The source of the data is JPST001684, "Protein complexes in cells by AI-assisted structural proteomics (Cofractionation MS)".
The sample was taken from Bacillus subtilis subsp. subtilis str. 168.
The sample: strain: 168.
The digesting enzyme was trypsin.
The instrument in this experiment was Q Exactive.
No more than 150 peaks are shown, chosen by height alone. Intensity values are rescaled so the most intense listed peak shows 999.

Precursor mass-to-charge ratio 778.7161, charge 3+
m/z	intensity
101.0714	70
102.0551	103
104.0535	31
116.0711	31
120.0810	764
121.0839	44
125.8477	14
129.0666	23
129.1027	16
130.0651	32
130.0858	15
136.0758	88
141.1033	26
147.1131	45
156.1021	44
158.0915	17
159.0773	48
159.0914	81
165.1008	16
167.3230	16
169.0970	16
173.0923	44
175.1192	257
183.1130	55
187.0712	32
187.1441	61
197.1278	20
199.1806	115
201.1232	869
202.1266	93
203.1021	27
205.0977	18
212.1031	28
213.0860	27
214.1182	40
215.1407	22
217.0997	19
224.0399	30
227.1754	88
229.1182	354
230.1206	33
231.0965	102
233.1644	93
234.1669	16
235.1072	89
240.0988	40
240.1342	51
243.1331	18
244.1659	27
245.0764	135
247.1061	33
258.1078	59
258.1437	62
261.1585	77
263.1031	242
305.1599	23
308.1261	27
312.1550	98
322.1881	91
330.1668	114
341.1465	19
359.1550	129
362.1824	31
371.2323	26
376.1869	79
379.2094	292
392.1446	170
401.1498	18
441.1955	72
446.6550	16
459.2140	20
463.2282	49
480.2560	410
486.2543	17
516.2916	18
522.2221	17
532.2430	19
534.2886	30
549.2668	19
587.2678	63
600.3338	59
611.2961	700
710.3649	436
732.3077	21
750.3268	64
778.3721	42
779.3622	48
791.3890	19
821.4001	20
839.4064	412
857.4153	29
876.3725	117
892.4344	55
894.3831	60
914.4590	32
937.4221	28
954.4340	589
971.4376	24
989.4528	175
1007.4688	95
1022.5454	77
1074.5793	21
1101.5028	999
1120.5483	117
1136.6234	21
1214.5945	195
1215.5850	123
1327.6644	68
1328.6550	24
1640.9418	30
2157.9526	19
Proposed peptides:
#1 DITEQYGSLLIFDEVMTGFR 99%
Calculated monoisotopic mass: 2333.1249 Da | Explained intensity: 87% | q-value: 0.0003 | Species: Bacillus subtilis | Residues the ladder does not order: D1-I2, G7-S8
Peak labels: imm(Q) (101.0714), imm(E) (102.0551), imm(M) (104.0535), imm(F) (120.0810), imm(F)+i (121.0839), imm(Y) (136.0758), y1-NH3 (158.0915), TG internal (159.0773), y1 (175.1192), IT-CO internal (187.1441), IT-H2O internal (197.1278), LL-CO internal (199.1806), a2 (201.1232), a2+i (202.1266), TE-CO internal (203.1021), GF internal (205.0977), TE-H2O internal (213.0860), IT internal (215.1407), LL internal (227.1754), b2 (229.1182), b2+i (230.1206), TE internal (231.0965), IF-CO internal (233.1644), IF-CO internal+i (234.1669), FD-CO internal (235.1072), EQ-H2O internal (240.0988), GSL-H2O internal (240.1342), DE internal (245.0764), EQ internal (258.1078), GSL internal (258.1437), IF internal (261.1585), FD internal (263.1031), y2-NH3 (305.1599), YGS internal (308.1261), b3-H2O (312.1550), y2 (322.1881), b3 (330.1668), TEQ-H2O internal (341.1465), TEQ internal (359.1550), y3-NH3 (362.1824), IFD internal (376.1869), y3 (379.2094), FDE internal (392.1446), b4-H2O (441.1955), b4 (459.2140), y4-NH3 (463.2282), y4 (480.2560), TEQY internal (522.2221), b5 (587.2678), y5 (611.2961), y6 (710.3649), b6 (750.3268), y7-H2O (821.4001), y7 (839.4064), b8-H2O (876.3725), b8 (894.3831), y8 (954.4340), b9-H2O (989.4528), b9 (1007.4688), y9 (1101.5028), b10 (1120.5483), y10 (1214.5945), y11 (1327.6644)